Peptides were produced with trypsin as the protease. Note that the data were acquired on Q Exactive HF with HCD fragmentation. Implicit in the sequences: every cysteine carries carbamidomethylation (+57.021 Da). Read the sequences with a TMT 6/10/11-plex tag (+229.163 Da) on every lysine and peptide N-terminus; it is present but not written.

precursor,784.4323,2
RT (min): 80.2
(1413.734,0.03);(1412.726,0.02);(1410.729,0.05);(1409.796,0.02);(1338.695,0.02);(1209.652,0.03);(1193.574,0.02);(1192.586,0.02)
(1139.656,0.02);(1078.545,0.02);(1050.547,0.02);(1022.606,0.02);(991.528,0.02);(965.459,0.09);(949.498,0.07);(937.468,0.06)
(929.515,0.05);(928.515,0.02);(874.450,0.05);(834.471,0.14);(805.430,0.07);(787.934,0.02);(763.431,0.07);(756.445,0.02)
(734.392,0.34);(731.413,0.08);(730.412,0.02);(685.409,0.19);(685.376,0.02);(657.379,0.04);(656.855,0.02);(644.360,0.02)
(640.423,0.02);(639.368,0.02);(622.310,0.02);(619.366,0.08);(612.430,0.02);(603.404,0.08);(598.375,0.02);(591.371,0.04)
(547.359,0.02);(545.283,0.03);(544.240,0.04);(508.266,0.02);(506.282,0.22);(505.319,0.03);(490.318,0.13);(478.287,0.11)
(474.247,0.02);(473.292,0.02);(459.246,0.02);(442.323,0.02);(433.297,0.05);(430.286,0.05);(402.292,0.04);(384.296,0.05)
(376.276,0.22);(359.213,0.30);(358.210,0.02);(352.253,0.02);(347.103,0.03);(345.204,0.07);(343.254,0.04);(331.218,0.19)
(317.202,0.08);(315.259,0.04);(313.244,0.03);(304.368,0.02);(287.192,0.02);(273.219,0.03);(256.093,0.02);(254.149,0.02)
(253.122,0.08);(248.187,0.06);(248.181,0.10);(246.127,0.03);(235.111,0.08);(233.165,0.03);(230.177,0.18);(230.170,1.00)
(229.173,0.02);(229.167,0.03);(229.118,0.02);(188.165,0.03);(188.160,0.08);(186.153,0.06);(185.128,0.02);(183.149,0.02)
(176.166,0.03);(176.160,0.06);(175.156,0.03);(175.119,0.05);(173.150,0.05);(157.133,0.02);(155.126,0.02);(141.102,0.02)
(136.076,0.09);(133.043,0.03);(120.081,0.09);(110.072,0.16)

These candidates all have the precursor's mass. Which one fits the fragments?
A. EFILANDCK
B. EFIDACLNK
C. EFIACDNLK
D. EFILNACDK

B = EFIDACLNK. How many b and y ions does each candidate match? 7 for A, 15 for B, 9 for C and 7 for D.

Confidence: 99%
Identified fragments:
tag ion: 230.170
b4: 734.392
b1: 359.213
b2: 506.282
y1: 376.276
a1: 331.218
y5: 834.471
y2: 490.318
a2: 478.287
F immonium: 120.081
b6: 965.459
b3: 619.366
y3: 603.404
b5: 805.430
y6: 949.498
y4: 763.431
a6: 937.468
a3: 591.371
y8: 1209.652
C(cam) immonium: 133.043
internal DAC: 347.103
a7: 1050.547
y2-NH3: 473.292
b8: 1192.586
b7: 1078.545